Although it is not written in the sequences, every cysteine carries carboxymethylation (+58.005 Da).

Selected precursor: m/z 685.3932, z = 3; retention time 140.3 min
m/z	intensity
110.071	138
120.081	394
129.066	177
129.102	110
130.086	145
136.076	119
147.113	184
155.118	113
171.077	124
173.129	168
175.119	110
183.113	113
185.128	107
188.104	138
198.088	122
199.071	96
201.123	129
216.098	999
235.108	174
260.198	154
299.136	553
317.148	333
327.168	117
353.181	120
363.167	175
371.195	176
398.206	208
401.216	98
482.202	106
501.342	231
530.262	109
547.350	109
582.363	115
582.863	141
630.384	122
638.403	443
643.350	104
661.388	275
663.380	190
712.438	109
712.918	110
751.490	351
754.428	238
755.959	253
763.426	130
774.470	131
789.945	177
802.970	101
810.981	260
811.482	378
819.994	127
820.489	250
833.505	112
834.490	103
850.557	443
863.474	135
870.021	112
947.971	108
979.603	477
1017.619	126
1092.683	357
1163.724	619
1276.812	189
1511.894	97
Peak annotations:
* 147.11 = y1 +K
* 260.20 = y2 +L
* 501.34 = y4 +LQ
* 638.40 = y5 +H
* 751.49 = y6 +L
* 850.56 = y7 +V
* 979.60 = y8 +E
* 1092.68 = y9 +L
* 1163.72 = y10 +A
* 582.36 = y10²⁺
* 1276.81 = y11 +I
* 712.44 = y12²⁺ +F
* 755.96 = y13²⁺ +S
* 819.99 = y14²⁺ +Q
* 216.10 = b2 +TN
* 317.15 = b3 +T
* 129.10 = y1-H2O
* 130.09 = y1-NH3
* 810.98 = y14-H2O²⁺
* 811.48 = y14-NH3²⁺
* 198.09 = b2-H2O
* 199.07 = b2-NH3
* 299.14 = b3-H2O
* 398.21 = b4-H2O
* 188.10 = a2
* 173.13 = internal TV-CO
* 183.11 = internal TV-H2O
* 185.13 = internal IA
* 201.12 = internal TV
* 235.11 = internal SF
* 363.17 = internal QSF
* 110.07 = imm H
* 120.08 = imm F
* 582.86 = y10²⁺ 13C
* 820.49 = y14²⁺ 13C
Candidates:
1) TNTVQSFIALEVLHLQLK: firm, 99%
Chemical formula: C94H156N24O27
Monoisotopic mass: 2053.1572 Da
Error: +0.3 ppm
Bonds covered: 15 of 17
Measured neutral mass: 2053.158 Da
Order not shown by the fragments: T1-N2, L15-Q16

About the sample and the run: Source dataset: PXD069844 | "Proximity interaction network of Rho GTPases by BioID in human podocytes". Sample source (organism): Homo sapiens. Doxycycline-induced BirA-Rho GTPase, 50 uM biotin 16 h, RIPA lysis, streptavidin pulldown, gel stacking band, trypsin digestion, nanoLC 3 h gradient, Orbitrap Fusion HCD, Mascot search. The digest was prepared with trypsin. Spectrometer: Orbitrap Fusion.